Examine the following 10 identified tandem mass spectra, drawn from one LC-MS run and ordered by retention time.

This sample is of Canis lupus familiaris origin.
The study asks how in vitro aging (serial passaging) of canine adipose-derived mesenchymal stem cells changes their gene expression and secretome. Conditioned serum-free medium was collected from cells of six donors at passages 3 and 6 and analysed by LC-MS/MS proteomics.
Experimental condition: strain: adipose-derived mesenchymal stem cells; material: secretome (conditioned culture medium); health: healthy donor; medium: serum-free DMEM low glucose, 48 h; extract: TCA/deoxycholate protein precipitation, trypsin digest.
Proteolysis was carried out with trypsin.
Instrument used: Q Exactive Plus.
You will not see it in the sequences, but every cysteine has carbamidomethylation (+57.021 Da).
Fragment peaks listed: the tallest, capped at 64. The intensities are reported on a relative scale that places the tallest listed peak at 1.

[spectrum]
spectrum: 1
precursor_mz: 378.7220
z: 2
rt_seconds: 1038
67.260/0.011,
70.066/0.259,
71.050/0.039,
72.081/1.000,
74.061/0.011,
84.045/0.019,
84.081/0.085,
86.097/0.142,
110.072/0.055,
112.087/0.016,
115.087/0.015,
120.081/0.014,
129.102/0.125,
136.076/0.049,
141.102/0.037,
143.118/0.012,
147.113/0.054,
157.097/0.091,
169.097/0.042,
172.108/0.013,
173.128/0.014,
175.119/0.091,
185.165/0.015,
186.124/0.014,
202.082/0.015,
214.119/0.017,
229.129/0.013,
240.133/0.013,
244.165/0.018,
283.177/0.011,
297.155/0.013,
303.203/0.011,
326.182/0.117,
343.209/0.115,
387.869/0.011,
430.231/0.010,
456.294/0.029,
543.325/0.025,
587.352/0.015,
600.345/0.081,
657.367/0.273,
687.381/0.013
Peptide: VGGSLPAR
Confidence: 99%
Ion assignments:
  70.066 immonium P
  72.081 immonium V
  86.097 immonium L/I
  112.087 immonium R-NH3
  129.102 a2
  141.102 PA-CO internal
  157.097 b2
  169.097 PA internal
  175.119 y1
  186.124 a3
  202.082 GGS internal
  214.119 b3
  229.129 y2-NH3
  326.182 y3-NH3
  343.209 y3
  456.294 y4
  543.325 y5
  600.345 y6
  657.367 y7

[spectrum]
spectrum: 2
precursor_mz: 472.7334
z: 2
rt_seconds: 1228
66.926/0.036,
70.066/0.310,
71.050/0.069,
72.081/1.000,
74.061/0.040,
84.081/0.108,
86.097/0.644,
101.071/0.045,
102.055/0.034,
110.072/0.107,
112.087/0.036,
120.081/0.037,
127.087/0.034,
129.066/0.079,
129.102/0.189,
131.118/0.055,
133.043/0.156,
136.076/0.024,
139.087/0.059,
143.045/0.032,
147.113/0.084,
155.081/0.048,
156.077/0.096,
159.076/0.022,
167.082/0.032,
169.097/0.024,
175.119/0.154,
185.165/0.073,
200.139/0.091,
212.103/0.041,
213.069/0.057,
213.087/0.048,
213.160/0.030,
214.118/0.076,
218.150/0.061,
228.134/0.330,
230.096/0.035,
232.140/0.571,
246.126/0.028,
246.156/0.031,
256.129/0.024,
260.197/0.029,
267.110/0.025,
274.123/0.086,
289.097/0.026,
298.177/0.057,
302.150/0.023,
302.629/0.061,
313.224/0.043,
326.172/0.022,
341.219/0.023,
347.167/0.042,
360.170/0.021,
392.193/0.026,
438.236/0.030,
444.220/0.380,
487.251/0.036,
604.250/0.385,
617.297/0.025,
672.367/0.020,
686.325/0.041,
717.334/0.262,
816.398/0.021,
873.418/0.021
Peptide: AGVICPDGR
Confidence: 99%
Ion assignments:
  70.066 immonium P
  72.081 immonium V
  86.097 immonium L/I
  101.071 a2
  112.087 immonium R-NH3
  129.066 b2
  133.043 immonium C(cam)
  175.119 y1
  185.165 VI-CO internal
  200.139 a3
  213.087 PD internal
  213.160 VI internal
  228.134 b3
  232.140 y2
  246.126 IC-CO internal
  274.123 IC internal
  302.629 y5 2+
  313.224 a4
  341.219 b4
  347.167 y3
  444.220 y4
  604.250 y5
  717.334 y6
  816.398 y7
  873.418 y8

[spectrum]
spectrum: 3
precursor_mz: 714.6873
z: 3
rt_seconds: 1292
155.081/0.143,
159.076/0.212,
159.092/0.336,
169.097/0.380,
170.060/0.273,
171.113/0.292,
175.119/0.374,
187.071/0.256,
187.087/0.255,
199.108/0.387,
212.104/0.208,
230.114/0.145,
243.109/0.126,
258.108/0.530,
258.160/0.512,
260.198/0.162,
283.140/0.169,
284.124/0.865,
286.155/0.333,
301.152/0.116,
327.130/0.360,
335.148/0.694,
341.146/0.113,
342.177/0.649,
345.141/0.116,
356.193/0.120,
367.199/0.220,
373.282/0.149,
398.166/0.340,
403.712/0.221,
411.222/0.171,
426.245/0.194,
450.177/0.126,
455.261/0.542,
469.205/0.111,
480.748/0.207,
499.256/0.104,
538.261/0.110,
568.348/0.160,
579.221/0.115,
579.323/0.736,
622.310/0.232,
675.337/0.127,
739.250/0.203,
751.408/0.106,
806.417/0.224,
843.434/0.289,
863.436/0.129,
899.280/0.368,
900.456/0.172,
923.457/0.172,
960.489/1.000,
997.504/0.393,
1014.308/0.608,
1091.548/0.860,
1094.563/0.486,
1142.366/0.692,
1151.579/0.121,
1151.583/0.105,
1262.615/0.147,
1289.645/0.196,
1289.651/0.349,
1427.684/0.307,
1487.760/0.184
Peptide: ADAASAPAPTPTPAGDATPPTHK
Confidence: 90%
Ion assignments:
  159.076 a2
  187.071 b2
  230.114 a3
  258.108 b3
  301.152 AASA internal
  341.146 PAGD internal
  345.141 DAAS internal
  367.199 y7-H2O 2+
  398.166 b5-H2O
  469.205 b6-H2O
  579.323 y5
  751.408 y7
  923.457 y9
  1091.548 y11
  1289.651 y13
  1487.760 y15

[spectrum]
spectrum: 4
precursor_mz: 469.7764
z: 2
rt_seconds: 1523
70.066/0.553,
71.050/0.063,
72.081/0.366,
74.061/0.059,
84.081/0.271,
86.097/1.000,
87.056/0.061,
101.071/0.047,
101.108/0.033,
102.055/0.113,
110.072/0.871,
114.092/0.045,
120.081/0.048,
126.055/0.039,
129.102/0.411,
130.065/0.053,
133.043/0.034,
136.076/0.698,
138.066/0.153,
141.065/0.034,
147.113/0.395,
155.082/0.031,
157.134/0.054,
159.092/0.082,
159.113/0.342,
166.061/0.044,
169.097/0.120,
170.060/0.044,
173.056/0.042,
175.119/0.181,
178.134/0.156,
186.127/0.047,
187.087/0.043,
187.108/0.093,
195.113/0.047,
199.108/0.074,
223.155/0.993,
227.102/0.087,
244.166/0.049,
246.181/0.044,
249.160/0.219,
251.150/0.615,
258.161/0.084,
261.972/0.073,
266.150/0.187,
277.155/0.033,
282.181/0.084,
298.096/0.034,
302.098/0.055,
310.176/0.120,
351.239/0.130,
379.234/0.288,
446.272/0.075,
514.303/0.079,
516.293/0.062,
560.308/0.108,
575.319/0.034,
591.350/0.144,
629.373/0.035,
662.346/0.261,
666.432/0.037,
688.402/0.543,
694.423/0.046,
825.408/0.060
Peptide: HLPPALYK
Confidence: 98%
Ion assignments:
  70.066 immonium P
  84.081 immonium K-NH3
  86.097 immonium L/I
  101.108 immonium K
  110.072 immonium H
  129.102 y1-H2O
  136.076 immonium Y
  147.113 y1
  169.097 PA internal
  195.113 PP internal
  223.155 a2
  249.160 LY-CO internal
  251.150 b2
  266.150 PPA internal
  277.155 LY internal
  282.181 PAL internal
  310.176 y2
  379.234 LPPA internal
  516.293 b5
  591.350 y5
  629.373 b6
  688.402 y6

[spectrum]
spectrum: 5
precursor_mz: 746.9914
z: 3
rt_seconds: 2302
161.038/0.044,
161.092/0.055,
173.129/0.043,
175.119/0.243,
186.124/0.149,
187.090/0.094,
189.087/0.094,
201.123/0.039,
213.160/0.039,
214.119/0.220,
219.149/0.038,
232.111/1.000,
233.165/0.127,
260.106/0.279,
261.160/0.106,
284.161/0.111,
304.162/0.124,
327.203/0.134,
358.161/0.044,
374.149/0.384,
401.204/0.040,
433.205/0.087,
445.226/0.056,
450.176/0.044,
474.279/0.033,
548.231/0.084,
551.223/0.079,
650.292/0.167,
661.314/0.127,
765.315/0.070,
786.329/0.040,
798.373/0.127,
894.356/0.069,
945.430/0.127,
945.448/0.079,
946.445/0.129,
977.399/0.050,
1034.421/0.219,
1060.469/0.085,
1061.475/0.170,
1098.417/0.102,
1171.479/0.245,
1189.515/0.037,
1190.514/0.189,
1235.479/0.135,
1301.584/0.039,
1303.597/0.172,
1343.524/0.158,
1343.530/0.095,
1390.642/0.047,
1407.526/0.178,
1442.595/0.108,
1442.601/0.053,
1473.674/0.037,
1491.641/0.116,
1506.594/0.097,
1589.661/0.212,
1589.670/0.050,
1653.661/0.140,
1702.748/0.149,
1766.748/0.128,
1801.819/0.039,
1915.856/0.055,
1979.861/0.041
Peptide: CVNVIFVGDHGM[+15.9949]EDVTCDR
Confidence: 99%
Ion assignments:
  173.129 VT-CO internal
  175.119 y1
  186.124 VN-CO internal
  201.123 VT internal
  213.160 VI internal
  214.119 VN internal
  232.111 a2
  233.165 IF-CO internal
  260.106 b2
  261.160 IF internal
  327.203 NVI internal
  374.149 b3
  450.176 y3
  551.223 y4
  650.292 y5
  765.315 y6
  786.329 b14-H2O 2+
  894.356 y7
  977.399 y8-CH4SO
  1034.421 y9-CH4SO
  1098.417 y9
  1171.479 y10-CH4SO
  1235.479 y10
  1343.524 y12-CH4SO
  1407.526 y12
  1442.595 y13-CH4SO
  1506.594 y13
  1589.661 y14-CH4SO
  1589.670 b14
  1653.661 y14
  1702.748 y15-CH4SO
  1766.748 y15
  1801.819 y16-CH4SO
  1915.856 y17-CH4SO
  1979.861 y17
Likely co-fragmented peptide: TSLEDFHLDEER (2+, m/z 745.84): b2 189.087, y2 304.162, y3 433.205, y4 548.231, y5 661.314, y6 798.373, y7 945.448, y8 1060.469, y9 1189.515

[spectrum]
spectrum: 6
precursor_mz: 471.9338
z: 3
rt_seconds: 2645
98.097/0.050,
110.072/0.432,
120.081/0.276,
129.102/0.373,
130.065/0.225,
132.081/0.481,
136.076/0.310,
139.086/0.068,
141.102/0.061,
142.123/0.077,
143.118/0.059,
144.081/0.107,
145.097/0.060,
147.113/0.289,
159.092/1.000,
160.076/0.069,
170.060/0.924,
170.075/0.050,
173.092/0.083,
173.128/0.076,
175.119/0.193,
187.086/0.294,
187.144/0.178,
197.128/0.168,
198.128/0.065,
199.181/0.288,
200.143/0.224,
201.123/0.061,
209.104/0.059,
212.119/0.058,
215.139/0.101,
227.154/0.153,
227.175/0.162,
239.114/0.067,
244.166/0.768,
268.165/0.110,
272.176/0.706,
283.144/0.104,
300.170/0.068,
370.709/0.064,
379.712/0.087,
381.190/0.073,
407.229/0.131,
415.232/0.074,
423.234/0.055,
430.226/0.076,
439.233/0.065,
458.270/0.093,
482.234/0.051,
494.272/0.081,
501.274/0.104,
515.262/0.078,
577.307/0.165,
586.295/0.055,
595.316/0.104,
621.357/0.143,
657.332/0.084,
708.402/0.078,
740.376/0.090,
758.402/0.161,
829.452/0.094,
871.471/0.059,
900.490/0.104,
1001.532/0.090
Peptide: WILTAAHTLYPK
Confidence: 99%
Ion assignments:
  110.072 immonium H
  129.102 y1-H2O
  136.076 immonium Y
  145.097 TA-CO internal
  147.113 y1
  159.092 immonium W
  173.092 TA internal
  187.144 LT-CO internal
  197.128 LT-H2O internal
  199.181 IL-CO internal
  209.104 AH internal
  215.139 LT internal
  227.175 IL internal
  239.114 HT internal
  244.166 y2
  272.176 a2
  300.170 b2
  370.709 y6-H2O 2+
  379.712 y6 2+
  381.190 TAAH internal
  407.229 y3
  415.232 y7 2+
  423.234 AHTL internal
  501.274 y9 2+
  515.262 HTLY internal
  621.357 y5
  829.452 y7
  900.490 y8
  1001.532 y9

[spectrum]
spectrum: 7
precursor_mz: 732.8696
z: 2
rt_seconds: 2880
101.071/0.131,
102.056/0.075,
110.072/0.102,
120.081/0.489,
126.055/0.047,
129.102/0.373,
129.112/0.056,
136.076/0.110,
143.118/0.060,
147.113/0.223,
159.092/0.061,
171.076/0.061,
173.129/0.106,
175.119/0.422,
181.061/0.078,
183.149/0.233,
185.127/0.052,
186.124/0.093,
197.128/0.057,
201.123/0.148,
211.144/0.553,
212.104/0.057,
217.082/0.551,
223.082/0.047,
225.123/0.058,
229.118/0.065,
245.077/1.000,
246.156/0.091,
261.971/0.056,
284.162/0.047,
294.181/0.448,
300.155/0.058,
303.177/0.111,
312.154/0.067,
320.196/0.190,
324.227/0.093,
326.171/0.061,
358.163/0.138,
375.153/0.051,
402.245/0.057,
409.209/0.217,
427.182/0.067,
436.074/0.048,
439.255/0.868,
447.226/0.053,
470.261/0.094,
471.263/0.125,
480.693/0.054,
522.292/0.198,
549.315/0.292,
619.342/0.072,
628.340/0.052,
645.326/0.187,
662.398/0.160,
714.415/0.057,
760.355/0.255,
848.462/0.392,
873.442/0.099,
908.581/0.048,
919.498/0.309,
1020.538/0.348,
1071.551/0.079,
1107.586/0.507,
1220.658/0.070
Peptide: DEISTADAIFVQR
Confidence: 99%
Ion assignments:
  101.071 immonium Q
  102.056 immonium E
  120.081 immonium F
  129.112 immonium R
  173.129 IS-CO internal
  175.119 y1
  185.127 AI internal
  201.123 IS internal
  217.082 a2
  245.077 b2
  300.155 DAI internal
  303.177 y2
  358.163 b3
  375.153 STAD internal
  402.245 y3
  427.182 b4-H2O
  447.226 DAIF internal
  549.315 y4
  662.398 y5
  848.462 y7
  919.498 y8
  1020.538 y9
  1107.586 y10
  1220.658 y11

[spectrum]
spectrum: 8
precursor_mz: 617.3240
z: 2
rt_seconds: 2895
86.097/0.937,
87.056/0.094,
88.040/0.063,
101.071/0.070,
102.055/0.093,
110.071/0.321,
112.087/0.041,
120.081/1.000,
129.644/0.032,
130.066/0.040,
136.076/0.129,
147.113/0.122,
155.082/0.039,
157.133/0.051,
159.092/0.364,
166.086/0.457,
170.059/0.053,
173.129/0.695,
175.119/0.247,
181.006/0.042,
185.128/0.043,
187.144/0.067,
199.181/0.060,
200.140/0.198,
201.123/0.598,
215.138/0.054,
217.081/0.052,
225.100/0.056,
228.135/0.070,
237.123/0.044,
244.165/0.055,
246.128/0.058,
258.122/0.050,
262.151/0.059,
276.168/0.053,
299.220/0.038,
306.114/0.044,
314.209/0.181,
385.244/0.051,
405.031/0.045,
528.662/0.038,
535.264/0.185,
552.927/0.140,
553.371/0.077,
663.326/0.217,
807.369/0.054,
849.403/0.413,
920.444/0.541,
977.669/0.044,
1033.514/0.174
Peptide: SLLAWQCLSR
Confidence: 99%
Ion assignments:
  86.097 immonium L/I
  101.071 immonium Q
  112.087 immonium R-NH3
  157.133 LA-CO internal
  159.092 immonium W
  173.129 a2
  175.119 y1
  185.128 LA internal
  201.123 b2
  258.122 AW internal
  262.151 y2
  314.209 b3
  385.244 b4
  535.264 y4
  663.326 y5
  849.403 y6
  920.444 y7
  1033.514 y8

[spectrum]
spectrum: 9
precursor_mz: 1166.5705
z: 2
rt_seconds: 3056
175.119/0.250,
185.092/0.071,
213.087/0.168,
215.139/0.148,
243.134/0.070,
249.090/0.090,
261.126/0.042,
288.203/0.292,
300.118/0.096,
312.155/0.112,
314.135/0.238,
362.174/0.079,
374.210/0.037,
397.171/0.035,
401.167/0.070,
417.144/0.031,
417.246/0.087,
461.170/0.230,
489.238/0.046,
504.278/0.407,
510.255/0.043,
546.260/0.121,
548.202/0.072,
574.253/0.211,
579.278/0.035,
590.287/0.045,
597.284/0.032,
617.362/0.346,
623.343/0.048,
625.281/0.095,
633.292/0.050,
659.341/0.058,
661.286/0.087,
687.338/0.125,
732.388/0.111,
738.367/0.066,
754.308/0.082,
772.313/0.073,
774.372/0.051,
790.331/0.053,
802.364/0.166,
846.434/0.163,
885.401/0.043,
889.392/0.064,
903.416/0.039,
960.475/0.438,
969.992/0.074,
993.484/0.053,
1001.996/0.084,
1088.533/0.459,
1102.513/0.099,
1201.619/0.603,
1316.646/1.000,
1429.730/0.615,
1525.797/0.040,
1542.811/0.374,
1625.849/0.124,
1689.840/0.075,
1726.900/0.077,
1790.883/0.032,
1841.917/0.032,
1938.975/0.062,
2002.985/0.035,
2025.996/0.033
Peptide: EISPDTM[+15.9949]LLDLQNNDISELR
Confidence: 99%
Ion assignments:
  175.119 y1
  185.092 SP internal
  213.087 PD internal
  215.139 a2
  243.134 b2
  249.090 TM[+15.9949] internal
  261.126 M[+15.9949]L internal
  288.203 y2
  300.118 SPD internal
  312.155 b3-H2O
  314.135 PDT internal
  362.174 TM[+15.9949]L internal
  374.210 M[+15.9949]LL internal
  401.167 SPDT internal
  417.246 y3
  461.170 PDTM[+15.9949] internal
  489.238 M[+15.9949]LLD internal
  504.278 y4
  574.253 PDTM[+15.9949]L internal
  617.362 y5
  625.281 b6-H2O
  687.338 PDTM[+15.9949]LL internal
  732.388 y6
  772.313 b7-H2O
  790.331 b7
  846.434 y7
  885.401 b8-H2O
  903.416 b8
  960.475 y8
  969.992 y17-CH4SO 2+
  993.484 y17-NH3 2+
  1001.996 y17 2+
  1088.533 y9
  1201.619 y10
  1316.646 y11
  1429.730 y12
  1525.797 y13-NH3
  1542.811 y13
  1625.849 y14-CH4SO
  1689.840 y14
  1726.900 y15-CH4SO
  1790.883 y15
  1841.917 y16-CH4SO
  1938.975 y17-CH4SO
  2002.985 y17

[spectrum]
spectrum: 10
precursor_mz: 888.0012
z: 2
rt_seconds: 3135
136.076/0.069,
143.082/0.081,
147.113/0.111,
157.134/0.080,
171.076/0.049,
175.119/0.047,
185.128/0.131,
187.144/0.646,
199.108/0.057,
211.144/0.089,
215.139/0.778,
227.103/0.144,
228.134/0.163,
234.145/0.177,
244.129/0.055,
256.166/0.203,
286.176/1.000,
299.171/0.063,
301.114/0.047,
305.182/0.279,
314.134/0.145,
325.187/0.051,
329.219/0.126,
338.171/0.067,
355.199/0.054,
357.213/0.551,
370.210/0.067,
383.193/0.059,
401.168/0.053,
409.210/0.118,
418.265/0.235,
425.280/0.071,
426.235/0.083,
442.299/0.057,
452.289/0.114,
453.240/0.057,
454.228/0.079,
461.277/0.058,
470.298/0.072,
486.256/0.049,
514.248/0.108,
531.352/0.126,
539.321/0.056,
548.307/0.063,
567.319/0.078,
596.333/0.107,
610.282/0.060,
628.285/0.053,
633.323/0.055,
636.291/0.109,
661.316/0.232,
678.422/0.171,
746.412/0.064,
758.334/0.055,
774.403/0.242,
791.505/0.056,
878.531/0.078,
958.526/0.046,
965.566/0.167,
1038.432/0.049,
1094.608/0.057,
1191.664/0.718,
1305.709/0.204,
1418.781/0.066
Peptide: TLAALNPESSLFIIASK
Confidence: 99%
Ion assignments:
  143.082 AA internal
  147.113 y1
  157.134 LA-CO internal
  185.128 LA internal
  187.144 a2
  199.108 PE-CO internal
  215.139 b2
  227.103 PE internal
  228.134 LN internal
  234.145 y2
  256.166 LAA internal
  286.176 b3
  299.171 ALN internal
  305.182 y3
  314.134 PES internal
  325.187 LNP internal
  329.219 a4
  357.213 b4
  370.210 AALN internal
  401.168 PESS internal
  418.265 y4
  452.289 b5-H2O
  454.228 LNPE internal
  461.277 SLFI internal
  470.298 b5
  514.248 PESSL internal
  531.352 y5
  567.319 b6-NH3
  596.333 y11 2+
  661.316 PESSLF internal
  678.422 y6
  791.505 y7
  878.531 y8
  965.566 y9
  1094.608 y10
  1191.664 y11
  1305.709 y12
  1418.781 y13